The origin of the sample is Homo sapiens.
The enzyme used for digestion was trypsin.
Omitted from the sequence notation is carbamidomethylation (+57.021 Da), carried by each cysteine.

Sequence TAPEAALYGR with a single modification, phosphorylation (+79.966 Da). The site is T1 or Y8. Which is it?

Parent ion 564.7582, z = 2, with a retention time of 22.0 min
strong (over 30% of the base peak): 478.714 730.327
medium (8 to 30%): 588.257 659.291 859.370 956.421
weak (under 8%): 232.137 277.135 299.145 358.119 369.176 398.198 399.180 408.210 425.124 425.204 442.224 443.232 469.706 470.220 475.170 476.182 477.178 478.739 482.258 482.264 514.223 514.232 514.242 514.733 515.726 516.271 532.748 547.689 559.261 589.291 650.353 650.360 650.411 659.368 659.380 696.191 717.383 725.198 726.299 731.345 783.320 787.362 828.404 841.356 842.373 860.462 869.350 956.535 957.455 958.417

What is seen for y(8)++ at 478.714, y(6)+ at 730.327 and y(8)+ at 956.421 fits Y8 and does not fit T1. The modified residue is Y8: TAPEAALY(+79.97)GR.

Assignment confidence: very strong
Peak annotations:
y(2)+: 232.137
int. APEA: 369.176
y(8)-H2O++: 469.706
b(5)+: 470.220
y(3)+: 475.170
y(8)++: 478.714
int. PEAAL: 482.258
y(9)++: 514.232
y(9)++ iso1: 514.733
y(4)+: 588.257
y(5)+: 659.291
y(6)+: 730.327
y(7)-H2O+: 841.356
y(7)+: 859.370
y(8)+: 956.421